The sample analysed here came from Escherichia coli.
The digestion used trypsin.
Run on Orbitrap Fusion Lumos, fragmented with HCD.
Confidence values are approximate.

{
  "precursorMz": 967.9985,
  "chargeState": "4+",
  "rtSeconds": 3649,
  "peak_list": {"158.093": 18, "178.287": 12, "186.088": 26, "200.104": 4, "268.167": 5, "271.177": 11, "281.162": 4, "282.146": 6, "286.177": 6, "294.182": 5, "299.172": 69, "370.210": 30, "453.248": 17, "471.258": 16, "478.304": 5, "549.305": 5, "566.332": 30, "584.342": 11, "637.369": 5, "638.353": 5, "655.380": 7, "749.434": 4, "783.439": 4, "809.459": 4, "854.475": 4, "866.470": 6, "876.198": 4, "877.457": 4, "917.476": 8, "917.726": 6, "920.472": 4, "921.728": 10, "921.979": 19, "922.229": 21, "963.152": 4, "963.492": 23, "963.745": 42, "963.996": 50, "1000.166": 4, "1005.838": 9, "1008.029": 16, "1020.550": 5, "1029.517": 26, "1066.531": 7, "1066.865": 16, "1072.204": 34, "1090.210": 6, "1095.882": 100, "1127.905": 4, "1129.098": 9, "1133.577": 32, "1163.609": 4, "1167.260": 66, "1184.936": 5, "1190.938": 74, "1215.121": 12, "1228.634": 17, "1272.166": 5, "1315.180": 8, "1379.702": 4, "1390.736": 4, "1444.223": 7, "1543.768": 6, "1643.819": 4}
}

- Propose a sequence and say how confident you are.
  1. NALATIAQAQEESLGDNKPADDLLNLE(+14.02)GVDRDLAFK: high

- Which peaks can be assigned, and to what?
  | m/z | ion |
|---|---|
| 158.093 | a2 |
| 186.088 | b2 |
| 200.104 | internal-AQ |
| 268.167 | internal-LAT-H2O |
| 271.177 | a3 |
| 281.162 | b3-H2O |
| 282.146 | b3-NH3 |
| 286.177 | internal-LAT |
| 294.182 | y2 |
| 299.172 | b3 |
| 370.210 | b4 |
| 453.248 | b5-H2O |
| 471.258 | b5 |
| 478.304 | y4 |
| 566.332 | b6-H2O |
| 584.342 | b6 |
| 637.369 | b7-H2O |
| 638.353 | b7-NH3 |
| 655.380 | b7 |
| 749.434 | y6 |
| 783.439 | b8 |
| 854.475 | b9 |
| 866.470 | y15(2+) |
| 921.728 | y34(4+) |
| 921.979 | y34(4+) iso1 |
| 922.229 | y34(4+) iso2 |
| 963.152 | y26(3+) |
| 963.492 | prec-H2O(4+) |
| 963.745 | prec-NH3(4+) |
| 963.996 | prec-NH3(4+) iso1 |
| 1005.838 | y27(3+) |
| 1008.029 | y18(2+) |
| 1020.550 | y9 |
| 1029.517 | y28(3+) |
| 1072.204 | y29(3+) |
| 1095.882 | y30(3+) |
| 1129.098 | y20(2+) |
| 1133.577 | y31(3+) |
| 1163.609 | y10 |
| 1167.260 | y32(3+) |
| 1190.938 | y33(3+) |
| 1215.121 | y22(2+) |
| 1228.634 | y34(3+) |
| 1315.180 | y24(2+) |
| 1379.702 | y25(2+) |
| 1390.736 | y12 |
| 1444.223 | y26(2+) |
| 1543.768 | y28(2+) |